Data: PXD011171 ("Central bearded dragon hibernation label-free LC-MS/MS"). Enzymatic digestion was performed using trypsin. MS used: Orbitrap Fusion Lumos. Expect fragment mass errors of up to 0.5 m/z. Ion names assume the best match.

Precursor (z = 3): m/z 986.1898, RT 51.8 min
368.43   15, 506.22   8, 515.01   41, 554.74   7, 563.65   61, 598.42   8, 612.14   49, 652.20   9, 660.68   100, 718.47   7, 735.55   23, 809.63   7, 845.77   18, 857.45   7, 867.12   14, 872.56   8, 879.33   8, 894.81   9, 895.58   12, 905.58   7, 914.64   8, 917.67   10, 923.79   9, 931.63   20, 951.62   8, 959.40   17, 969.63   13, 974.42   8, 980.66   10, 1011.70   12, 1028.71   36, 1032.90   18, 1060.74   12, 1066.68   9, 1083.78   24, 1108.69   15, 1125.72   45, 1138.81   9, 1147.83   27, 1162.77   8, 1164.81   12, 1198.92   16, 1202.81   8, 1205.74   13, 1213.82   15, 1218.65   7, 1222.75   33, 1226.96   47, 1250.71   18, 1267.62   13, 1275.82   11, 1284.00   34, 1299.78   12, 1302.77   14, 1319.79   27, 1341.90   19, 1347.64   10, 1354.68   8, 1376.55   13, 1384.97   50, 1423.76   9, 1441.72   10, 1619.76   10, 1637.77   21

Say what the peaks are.
y6 at 735.55, y6 2+ at 368.43, y8 at 931.63, y9 at 1028.71, y9 2+ at 515.01, y10 at 1125.72, y10 2+ at 563.65, y11 at 1222.75, y11 2+ at 612.14, y12 at 1319.79, y12 2+ at 660.68, y14 3+ at 506.22, y16 2+ at 845.77, y18 2+ at 959.40, y19 2+ at 1032.90, y21 2+ at 1147.83, y23 2+ at 1226.96, y24 2+ at 1284.00, y26 2+ at 1384.97, y26 3+ at 923.79, b12 at 1267.62, b13 at 1354.68, b14 at 1441.72, b16 at 1637.77, y6-NH3 at 718.47, y8-NH3 at 914.64, y9-NH3 at 1011.70, y10-NH3 at 1108.69, y11-NH3 at 1205.74, y12-NH3 at 1302.77, y21-H2O 2+ at 1138.81, b16-H2O at 1619.76, y25 3+ or y17 2+ at 894.81

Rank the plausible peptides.
STSDNGTETFKVSSPVPPPPPVPPIRPR
Confidence: 0.99
Runners-up: none found

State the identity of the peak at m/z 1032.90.
Ion y19 2+ is the peak at m/z 1032.90: the last 19 residues (FKVSSPVPPPPPVPPIRPR), charge 2+.

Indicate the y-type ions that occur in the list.
y6, y8, y9, y10, y11, y12, y14, y16, y18, y19, y21, y23, y24 and y26.

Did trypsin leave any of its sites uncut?
Missed sites: 1, after K11.

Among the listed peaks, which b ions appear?
b12, b13, b14 and b16.